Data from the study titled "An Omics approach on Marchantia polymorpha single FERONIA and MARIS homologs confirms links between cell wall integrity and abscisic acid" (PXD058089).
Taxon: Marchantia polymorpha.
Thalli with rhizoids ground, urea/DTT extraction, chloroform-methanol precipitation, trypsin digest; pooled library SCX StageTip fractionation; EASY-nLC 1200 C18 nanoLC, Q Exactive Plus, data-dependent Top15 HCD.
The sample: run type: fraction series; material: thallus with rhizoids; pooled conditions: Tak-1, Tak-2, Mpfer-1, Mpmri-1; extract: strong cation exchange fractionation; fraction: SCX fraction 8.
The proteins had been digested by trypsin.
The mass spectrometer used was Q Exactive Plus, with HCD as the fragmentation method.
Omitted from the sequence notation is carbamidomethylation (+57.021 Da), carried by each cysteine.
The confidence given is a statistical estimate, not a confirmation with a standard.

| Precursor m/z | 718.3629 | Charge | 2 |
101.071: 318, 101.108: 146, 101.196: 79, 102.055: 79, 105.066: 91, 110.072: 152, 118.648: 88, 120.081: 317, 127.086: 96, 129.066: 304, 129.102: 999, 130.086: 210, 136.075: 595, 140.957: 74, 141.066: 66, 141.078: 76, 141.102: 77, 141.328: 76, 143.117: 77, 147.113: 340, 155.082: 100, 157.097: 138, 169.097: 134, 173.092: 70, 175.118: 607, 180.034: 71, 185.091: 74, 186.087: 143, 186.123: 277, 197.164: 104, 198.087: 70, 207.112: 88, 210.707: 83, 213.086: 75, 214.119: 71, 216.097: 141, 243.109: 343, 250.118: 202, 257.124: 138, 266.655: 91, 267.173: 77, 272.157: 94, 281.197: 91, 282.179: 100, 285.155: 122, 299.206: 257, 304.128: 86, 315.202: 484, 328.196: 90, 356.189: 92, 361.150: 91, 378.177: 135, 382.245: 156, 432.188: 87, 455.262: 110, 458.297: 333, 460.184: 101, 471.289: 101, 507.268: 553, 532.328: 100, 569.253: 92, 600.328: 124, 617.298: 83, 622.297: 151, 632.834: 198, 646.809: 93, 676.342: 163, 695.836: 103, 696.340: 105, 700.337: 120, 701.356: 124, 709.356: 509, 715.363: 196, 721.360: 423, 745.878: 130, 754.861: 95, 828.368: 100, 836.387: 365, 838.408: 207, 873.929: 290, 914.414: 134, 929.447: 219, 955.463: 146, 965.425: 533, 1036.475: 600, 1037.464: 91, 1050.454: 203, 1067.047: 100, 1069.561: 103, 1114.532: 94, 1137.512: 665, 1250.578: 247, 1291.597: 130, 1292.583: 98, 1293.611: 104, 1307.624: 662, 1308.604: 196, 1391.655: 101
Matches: {"KGLTAEDVN(+0.98)NAFR": "99%"}
Modifications: deamidation on N9
Calculated monoisotopic mass: 1434.7103 Da
Mass error: +0.7 ppm
Intensity explained: 44%
Bonds covered: 11 of 12
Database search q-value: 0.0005
Protein: Glyceraldehyde-3-phosphate dehydrogenase (AXG93_812s1060, A0A176VZ06)
Position in protein: 344-356
Organism: Marchantia polymorpha
Residues the ladder does not order: N10-A11
Peak annotations:
175.118 y1
507.268 y4
622.297 y5
721.360 y6
836.387 y7
965.425 y8
1036.475 y9
1137.512 y10
569.253 y10^2
1250.578 y11
1307.624 y12
186.123 b2
299.206 b3
471.289 b5
600.328 b6
715.363 b7
929.447 b9
1114.532 b11
617.298 y11-NH3^2
169.097 b2-NH3
281.197 b3-H2O
282.179 b3-NH3
382.245 b4-H2O
101.108 a1
709.356 prec-H2O^2
155.082 internal TA-H2O
173.092 internal TA
186.087 internal NA
272.157 internal GLT
102.055 imm(E)
120.081 imm(F)